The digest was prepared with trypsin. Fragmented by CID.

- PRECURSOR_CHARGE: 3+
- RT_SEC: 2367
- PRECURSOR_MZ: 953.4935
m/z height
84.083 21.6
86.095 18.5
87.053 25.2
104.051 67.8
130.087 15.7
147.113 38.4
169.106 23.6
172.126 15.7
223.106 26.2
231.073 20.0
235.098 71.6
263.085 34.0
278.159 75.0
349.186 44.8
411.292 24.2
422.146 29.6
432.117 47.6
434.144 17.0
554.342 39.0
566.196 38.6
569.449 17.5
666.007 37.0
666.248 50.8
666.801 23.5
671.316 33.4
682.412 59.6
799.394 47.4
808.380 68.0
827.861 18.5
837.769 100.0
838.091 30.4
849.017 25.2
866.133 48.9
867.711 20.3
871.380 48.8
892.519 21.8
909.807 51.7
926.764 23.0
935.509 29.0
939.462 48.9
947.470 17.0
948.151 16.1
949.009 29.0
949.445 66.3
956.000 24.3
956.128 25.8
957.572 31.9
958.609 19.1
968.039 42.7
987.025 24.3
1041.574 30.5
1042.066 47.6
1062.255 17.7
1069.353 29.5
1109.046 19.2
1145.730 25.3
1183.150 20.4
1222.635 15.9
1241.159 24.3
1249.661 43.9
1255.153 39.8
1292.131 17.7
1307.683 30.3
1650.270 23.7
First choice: MMAC[Carbamidomethyl]AVIFETRPALALITTIANVAMK + a sodium ion in place of a proton (+21.982 Da) (site open)
Estimated confidence: toss-up
Precursor neutral mass: 2857.459 Da
Peak identities: 147.113 is y1, 349.186 is y3, 892.519 is y17(2+), 968.039 is y18(2+), 1041.574 is y19(2+), 1183.150 is y22(2+), 866.133 is y24(3+), 263.085 is b2, 666.801 is b11(2+), 956.000 is b17(2+), 130.087 is y1-NH3, 947.470 is b17-NH3(2+), 235.098 is a2, 86.095 is imm(L/I), 104.051 is imm(M)